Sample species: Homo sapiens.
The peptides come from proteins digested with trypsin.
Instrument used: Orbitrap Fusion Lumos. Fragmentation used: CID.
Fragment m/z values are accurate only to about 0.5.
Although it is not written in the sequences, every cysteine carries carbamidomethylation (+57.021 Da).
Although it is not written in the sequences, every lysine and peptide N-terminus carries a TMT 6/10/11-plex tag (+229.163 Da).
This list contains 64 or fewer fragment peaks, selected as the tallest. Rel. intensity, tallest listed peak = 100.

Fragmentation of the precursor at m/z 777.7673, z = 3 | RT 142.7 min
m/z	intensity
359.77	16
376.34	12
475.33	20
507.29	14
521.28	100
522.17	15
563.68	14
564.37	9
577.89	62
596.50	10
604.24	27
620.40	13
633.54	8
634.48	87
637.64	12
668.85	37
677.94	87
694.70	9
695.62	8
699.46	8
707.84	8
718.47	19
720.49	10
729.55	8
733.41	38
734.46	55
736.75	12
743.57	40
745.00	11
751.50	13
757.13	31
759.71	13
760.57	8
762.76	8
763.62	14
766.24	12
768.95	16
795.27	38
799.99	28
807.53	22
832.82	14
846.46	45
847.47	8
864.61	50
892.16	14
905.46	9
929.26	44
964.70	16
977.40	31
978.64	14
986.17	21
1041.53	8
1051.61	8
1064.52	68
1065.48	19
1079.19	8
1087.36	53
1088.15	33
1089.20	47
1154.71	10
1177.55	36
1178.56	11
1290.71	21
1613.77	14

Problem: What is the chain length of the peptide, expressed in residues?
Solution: The peptide is 17 residues long.

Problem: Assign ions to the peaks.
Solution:
mz,ion
475.33,y5
604.24,y6
733.41,y7
846.46,y8
977.40,y9
1064.52,y10
1177.55,y11
1290.71,y12
1613.77,y15
807.53,y15(2+)
986.17,y16(2+)
718.47,b2
359.77,b2(2+)
1041.53,b5
521.28,b5(2+)
1154.71,b6
577.89,b6(2+)
634.48,b7(2+)
677.94,b8(2+)
743.57,b9(2+)
799.99,b10(2+)
864.61,b11(2+)
929.26,b12(2+)
964.70,b13(2+)
1079.19,b16(2+)
734.46,b9-18(2+)
847.47,y8 iso1
1065.48,y10 iso1
1178.56,y11 iso1

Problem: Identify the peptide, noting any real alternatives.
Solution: MKPPEILSMIEEAAGTR (99%)